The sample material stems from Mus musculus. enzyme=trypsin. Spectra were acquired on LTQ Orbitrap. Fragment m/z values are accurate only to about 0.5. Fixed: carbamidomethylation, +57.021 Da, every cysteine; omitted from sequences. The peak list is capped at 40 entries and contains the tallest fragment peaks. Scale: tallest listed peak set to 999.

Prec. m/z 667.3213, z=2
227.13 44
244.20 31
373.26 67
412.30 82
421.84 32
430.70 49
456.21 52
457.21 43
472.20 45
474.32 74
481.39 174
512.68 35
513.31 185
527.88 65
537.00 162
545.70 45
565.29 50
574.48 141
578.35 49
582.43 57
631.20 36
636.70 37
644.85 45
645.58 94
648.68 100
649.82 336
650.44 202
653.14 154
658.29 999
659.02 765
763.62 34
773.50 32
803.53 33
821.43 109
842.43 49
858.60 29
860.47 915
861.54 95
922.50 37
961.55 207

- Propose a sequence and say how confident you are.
  * WGETPLHTACR(+6.02)	99%

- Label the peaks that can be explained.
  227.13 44 b2-NH3
244.20 31 b2
373.26 67 b3
412.30 82 y3
421.84 32 none
430.70 49 y7++
456.21 52 b4-H2O
457.21 43 none
472.20 45 none
474.32 74 b4
481.39 174 y8++
512.68 35 none
513.31 185 y4
527.88 65 none
537.00 162 y9-H2O++
545.70 45 none
565.29 50 none
574.48 141 y10++
578.35 49 none
582.43 57 none
631.20 36 none
636.70 37 none
644.85 45 none
645.58 94 none
648.68 100 none
649.82 336 none
650.44 202 y5
653.14 154 none
658.29 999 prec-H2O++
659.02 765 none
763.62 34 none
773.50 32 none
803.53 33 b7-H2O
821.43 109 b7
842.43 49 y7-H2O
858.60 29 none
860.47 915 y7
861.54 95 y7 13C
922.50 37 b8
961.55 207 y8